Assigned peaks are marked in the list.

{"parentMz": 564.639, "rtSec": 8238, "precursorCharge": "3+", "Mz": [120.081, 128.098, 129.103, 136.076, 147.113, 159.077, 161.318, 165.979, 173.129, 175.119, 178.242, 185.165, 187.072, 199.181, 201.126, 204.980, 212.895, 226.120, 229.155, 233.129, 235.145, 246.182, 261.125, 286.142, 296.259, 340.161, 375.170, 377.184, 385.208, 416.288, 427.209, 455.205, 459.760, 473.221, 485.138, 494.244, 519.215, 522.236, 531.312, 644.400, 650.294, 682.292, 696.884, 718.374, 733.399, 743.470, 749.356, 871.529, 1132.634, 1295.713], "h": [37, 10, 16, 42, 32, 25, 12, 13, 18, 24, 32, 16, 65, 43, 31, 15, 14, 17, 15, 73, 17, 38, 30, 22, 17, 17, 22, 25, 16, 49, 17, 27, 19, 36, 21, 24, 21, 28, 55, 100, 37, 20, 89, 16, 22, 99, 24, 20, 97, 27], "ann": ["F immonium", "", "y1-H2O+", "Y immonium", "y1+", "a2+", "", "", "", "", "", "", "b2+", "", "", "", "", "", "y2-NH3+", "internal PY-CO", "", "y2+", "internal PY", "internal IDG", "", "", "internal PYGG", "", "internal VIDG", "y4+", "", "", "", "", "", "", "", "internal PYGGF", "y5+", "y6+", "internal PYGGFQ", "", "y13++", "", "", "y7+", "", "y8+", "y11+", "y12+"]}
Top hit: GEIPYGGFQVIDGIVK
Conf.: almost certain, 99%
Chemical formula: C79H122N18O23 | Calculated mass: 1690.8930 Da | Protein's organism: Caenorhabditis elegans | Measured neutral mass: 1690.895 Da

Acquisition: The sample is from Caenorhabditis elegans. Sample details: material: whole body; genotype: wild type; treatment: Escherichia coli OP50 (control); time: 12 h post L4 (young adult); medium: peptone-free medium plates. The proteins had been digested by trypsin. The instrument in this experiment was Orbitrap Fusion Lumos; ions were fragmented by HCD.